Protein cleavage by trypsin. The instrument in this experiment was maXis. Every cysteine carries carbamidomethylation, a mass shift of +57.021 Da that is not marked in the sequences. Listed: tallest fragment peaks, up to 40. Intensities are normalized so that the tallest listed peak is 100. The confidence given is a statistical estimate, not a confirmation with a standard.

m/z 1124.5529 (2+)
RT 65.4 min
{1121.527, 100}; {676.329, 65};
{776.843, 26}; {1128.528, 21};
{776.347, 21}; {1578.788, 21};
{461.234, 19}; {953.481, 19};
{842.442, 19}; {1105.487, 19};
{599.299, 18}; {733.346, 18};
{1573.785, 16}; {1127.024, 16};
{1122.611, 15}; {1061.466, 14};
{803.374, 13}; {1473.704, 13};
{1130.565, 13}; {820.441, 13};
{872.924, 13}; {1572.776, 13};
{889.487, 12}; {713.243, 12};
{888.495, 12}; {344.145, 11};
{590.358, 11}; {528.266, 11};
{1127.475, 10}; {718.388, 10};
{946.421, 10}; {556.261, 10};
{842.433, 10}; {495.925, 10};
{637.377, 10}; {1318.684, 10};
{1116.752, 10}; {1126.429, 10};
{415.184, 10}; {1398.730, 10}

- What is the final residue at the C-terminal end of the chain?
  Residue: lysine (K).

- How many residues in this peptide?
  Number of residues: 21.

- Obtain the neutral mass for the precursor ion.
  In daltons, 2247.091, from (m/z − 1.00728) × 2.

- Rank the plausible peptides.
  VDEALAAFDEGEILVSQANEK [almost certain]

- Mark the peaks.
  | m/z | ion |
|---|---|
| 344.145 | b3 |
| 415.184 | b4 |
| 461.234 | y4 |
| 528.266 | b5 |
| 599.299 | b6 |
| 676.329 | y6 |
| 888.495 | y8 |
| 1061.466 | b10 |
| 1473.704 | b14 |
| 1572.776 | b15 |
| 1573.785 | b15 iso1 |
| 1578.788 | y14 |

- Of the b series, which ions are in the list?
  b3, b4, b5, b6, b10, b14 and b15.

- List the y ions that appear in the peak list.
  y4, y6, y8 and y14.

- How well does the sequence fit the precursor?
  Using the theoretical m/z of 1124.5526, one obtains an error of +0.3 ppm.

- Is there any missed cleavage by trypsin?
  The peptide contains none.